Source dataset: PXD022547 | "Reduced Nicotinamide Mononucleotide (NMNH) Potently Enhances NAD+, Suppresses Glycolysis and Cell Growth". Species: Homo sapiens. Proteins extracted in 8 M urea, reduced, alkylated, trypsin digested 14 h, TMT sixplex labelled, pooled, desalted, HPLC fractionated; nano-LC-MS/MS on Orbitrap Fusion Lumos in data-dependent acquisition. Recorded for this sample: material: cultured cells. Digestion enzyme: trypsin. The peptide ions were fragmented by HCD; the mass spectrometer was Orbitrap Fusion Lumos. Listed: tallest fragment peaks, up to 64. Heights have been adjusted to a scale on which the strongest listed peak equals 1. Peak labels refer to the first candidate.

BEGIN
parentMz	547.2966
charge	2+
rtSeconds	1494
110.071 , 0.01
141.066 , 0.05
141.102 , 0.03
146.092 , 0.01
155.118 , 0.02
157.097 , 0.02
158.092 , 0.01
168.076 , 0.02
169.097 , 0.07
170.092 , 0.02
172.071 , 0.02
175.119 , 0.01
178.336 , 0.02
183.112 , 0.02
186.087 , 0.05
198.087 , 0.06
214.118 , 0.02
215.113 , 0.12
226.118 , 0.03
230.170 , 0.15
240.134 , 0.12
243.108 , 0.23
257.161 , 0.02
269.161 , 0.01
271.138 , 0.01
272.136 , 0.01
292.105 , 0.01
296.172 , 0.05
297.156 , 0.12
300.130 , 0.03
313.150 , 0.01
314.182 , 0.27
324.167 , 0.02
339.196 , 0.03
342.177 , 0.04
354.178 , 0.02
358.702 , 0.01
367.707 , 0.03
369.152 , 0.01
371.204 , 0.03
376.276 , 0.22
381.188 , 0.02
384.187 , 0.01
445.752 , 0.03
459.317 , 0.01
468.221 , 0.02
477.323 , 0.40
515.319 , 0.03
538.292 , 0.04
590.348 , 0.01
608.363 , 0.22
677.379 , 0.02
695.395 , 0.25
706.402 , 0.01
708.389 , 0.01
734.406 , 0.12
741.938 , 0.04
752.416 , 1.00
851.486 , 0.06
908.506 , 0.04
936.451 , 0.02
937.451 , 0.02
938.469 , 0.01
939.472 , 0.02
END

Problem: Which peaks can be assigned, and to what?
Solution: 376.28 is y(1), 477.32 is y(2), 608.36 is y(3), 695.40 is y(4), 752.42 is y(5), 851.49 is y(6), 908.51 is y(7), 186.09 is b(3), 243.11 is b(4), 342.18 is b(5), 459.32 is y(2)-H2O, 590.35 is y(3)-H2O, 677.38 is y(4)-H2O, 734.41 is y(5)-H2O, 367.71 is y(5)-H2O^2+, 445.75 is y(7)-H2O^2+, 168.08 is b(3)-H2O, 324.17 is b(5)-H2O, 381.19 is b(6)-H2O, 468.22 is b(7)-H2O, 158.09 is a(3), 215.11 is a(4), 314.18 is a(5), 538.29 is parent-H2O^2+, 157.10 is int(GV), 214.12 is int(GVG), 230.17 is cleaved tag

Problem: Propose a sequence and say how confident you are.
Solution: GGAGVGSMTK[TMT6plex] - 0.99

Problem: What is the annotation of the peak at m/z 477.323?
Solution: The peak at m/z 477.323 belongs to y(2), i.e. the last 2 residues (TK), charge 1+.

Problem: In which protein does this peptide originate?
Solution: Small ribosomal subunit protein eS19 (RPS19, P39019), residues 68 to 77.

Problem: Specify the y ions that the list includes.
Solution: y1, y2, y3, y4, y5, y6 and y7.

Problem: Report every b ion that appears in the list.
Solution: b3, b4 and b5.